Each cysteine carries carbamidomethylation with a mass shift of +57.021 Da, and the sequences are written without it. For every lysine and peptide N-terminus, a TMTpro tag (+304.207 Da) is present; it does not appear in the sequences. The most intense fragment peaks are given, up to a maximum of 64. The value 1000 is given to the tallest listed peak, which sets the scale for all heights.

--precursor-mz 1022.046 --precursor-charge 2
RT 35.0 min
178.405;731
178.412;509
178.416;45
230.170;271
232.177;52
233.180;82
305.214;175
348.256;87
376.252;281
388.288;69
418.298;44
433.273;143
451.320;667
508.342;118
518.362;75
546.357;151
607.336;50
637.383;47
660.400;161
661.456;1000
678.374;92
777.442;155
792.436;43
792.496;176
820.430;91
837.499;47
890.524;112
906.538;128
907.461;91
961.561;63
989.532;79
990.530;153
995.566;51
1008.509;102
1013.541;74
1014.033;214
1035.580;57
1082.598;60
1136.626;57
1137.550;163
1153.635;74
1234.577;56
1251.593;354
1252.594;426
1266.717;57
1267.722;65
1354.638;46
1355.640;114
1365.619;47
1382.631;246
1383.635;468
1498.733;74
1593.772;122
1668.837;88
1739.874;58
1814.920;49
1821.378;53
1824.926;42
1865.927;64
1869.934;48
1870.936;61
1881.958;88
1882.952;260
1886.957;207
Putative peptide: AGLNCSTENMPIK
Confidence: secure
Next best: nothing close
Mods: only the fixed ones
Chemical formula: C74[13C]14H149N19[15N]4O27S2
Calculated mass: 2042.0786 Da
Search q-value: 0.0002
Protein match: Eukaryotic translation initiation factor 2 subunit 1 (EIF2S1, P05198)
Protein's organism: Homo sapiens
Neutral mass: 2042.077 Da
Fragment ions: {"305.21": "intact tag", "348.26": "a1+", "376.25": "b1+", "433.27": "b2+", "451.32": "y1+", "518.36": "a3+", "546.36": "b3+", "660.40": "b4+", "661.46": "y3+", "792.44": "a5+", "792.50": "y4+", "820.43": "b5+", "906.54": "y5+", "907.46": "b6+", "1008.51": "b7+", "1013.54": "precursor-NH3++", "1035.58": "y6+", "1136.63": "y7+", "1137.55": "b8+", "1234.58": "b9-NH3+", "1251.59": "b9+", "1252.59": "b9+ iso1", "1354.64": "a10+", "1365.62": "b10-NH3+", "1382.63": "b10+"}

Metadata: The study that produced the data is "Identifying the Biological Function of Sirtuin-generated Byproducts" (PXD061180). The sample was obtained from Homo sapiens. Recorded for this sample: strain: HCT116; material: cell lysate; extract: soluble fraction after 48-58 °C heat gradient; multiplexed treatments: water control, O-acetyl-ADP-ribose, ADP-ribose, nicotinamide, NAD, AMP (1 mM each). Digestion of the proteins employed trypsin. The instrument in this experiment was Orbitrap Fusion Lumos; ions were fragmented by HCD.